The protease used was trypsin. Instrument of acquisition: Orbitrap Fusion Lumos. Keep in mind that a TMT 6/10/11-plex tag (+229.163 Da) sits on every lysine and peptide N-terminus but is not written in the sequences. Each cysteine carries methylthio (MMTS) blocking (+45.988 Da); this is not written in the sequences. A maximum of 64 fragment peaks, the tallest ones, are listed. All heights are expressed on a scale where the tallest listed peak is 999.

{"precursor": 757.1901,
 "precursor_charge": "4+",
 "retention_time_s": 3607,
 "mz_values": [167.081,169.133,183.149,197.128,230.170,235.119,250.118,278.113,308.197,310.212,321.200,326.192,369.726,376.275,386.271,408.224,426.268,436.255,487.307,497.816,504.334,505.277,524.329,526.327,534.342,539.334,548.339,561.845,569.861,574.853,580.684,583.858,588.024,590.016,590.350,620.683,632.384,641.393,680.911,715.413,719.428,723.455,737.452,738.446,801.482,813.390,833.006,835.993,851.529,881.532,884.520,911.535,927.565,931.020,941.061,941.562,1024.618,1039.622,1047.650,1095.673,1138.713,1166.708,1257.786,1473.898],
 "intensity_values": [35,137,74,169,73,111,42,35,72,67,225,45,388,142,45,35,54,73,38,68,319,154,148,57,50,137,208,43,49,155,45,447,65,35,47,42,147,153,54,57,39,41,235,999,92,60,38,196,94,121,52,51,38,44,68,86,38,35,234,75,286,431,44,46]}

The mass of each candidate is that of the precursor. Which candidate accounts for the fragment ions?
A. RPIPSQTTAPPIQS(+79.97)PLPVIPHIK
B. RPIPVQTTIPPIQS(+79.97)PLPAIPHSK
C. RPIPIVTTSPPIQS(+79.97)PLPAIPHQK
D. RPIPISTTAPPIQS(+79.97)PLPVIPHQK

Option: D; peptide: RPIPISTTAPPIQS(+79.97)PLPVIPHQK.

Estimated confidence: 99%
Annotation:
169.133 → int PV-28
197.128 → int PV
230.170 → tag ion
235.119 → int PH
308.197 → int PIP
310.212 → int LPV
321.200 → y3(2+)
369.726 → y4(2+)
376.275 → y1
386.271 → b1
426.268 → y5(2+)
436.255 → int PPIQ
487.307 → y2-17
497.816 → b7(2+)
504.334 → y2
524.329 → y7(2+)
539.334 → b8-18(2+)
548.339 → b8(2+)
574.853 → b9-18(2+)
583.858 → b9(2+)
620.683 → y14(3+)
632.384 → b10(2+)
641.393 → y3
680.911 → b11(2+)
737.452 → b12(2+)
738.446 → y4
801.482 → b13(2+)
833.006 → y13-98(2+)
835.993 → b14-98(2+)
851.529 → y5
881.532 → y14-98(2+)
884.520 → b15-98(2+)
941.061 → b16-98(2+)
941.562 → b16-98(2+) iso1
1047.650 → y7
1095.673 → b8
1138.713 → a9
1166.708 → b9
1257.786 → y9
1473.898 → b12